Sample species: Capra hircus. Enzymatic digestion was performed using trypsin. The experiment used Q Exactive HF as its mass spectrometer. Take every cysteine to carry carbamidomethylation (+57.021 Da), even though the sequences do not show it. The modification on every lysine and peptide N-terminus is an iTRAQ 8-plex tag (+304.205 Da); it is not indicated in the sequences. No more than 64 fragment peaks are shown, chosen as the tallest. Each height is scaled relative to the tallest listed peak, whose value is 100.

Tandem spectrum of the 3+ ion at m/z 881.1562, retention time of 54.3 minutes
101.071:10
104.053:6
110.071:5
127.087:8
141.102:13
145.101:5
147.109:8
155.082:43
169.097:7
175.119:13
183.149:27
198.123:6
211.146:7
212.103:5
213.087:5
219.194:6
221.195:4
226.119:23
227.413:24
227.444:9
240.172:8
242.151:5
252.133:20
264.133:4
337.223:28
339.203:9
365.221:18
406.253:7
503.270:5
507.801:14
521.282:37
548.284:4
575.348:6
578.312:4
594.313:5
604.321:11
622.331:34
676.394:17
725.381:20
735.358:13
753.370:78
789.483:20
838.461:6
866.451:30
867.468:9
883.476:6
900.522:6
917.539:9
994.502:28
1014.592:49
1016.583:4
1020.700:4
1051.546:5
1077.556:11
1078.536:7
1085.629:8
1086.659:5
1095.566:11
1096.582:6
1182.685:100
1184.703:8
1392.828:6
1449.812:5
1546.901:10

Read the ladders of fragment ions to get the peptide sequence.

In neutral form, the 3+ precursor at m/z 881.1562 has a mass of 2640.447 Da.

y series (read from the C-terminus; start 19.018, water plus a proton):
y1 175.119: +156.101 = R
y? 575.348: +400.229 = residues not identified by this step
y? 676.394: +101.046 = T
y? 789.483: +113.089 = L/I
y? 917.539: +128.056 = Q
y? 1014.592: +97.053 = P
y? 1085.629: +71.037 = A
y? 1182.685: +97.056 = P
y? 1392.828: +210.143 = a gap that could be L/I + P
y? 1546.901: +154.073 = a gap that could be G + P
From the end of the y ladder to the whole peptide (MH+): 1094.55 = residues not identified by this step

Stepping through the b ions from the N-terminus, beginning from a proton (1.007):
b1 406.253: +405.246 = T with the terminal +304.21
b2 521.282: +115.029 = D
b3 622.331: +101.049 = T
b4 753.370: +131.039 = M
b5 866.451: +113.081 = L/I
b6 994.502: +128.051 = Q
b7 1095.566: +101.064 = T

Combined: TDTMLQT[154.073][210.143]PAPQLT[400.229]R. These steps give only the mass of each gap. Leu and Ile weigh the same, so both are written L.

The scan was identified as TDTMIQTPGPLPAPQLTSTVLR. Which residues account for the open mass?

Gap 154.073 -> PG (154.074)
Gap 210.143 -> PL (210.137)
Gap 400.229 -> STVL (400.232)
The whole peptide comes to 2640.446 Da, against 2640.447 measured.

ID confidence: confident, 99%
Marked peaks: 101.07 = imm Q; 104.05 = imm M; 127.09 = int. PG-28; 141.10 = int. PA-28; 155.08 = int. PG; 169.10 = int. PA; 175.12 = y1; 198.12 = int. PQ-28; 226.12 = int. PQ; 242.15 = int. IQ; 252.13 = int. PGP; 339.20 = int. PQL; 406.25 = b1; 503.27 = b2-18; 507.80 = y9^2+; 521.28 = b2; 575.35 = y5; 604.32 = b3-18; 622.33 = b3; 676.39 = y6; 725.38 = a4; 735.36 = b4-18; 753.37 = b4; 789.48 = y7; 838.46 = a5; 866.45 = b5; 900.52 = y8-17; 917.54 = y8; 994.50 = b6; 1014.59 = y9; 1077.56 = b7-18; 1078.54 = b7-17; 1085.63 = y10; 1095.57 = b7; 1182.69 = y11; 1392.83 = y13; 1546.90 = y15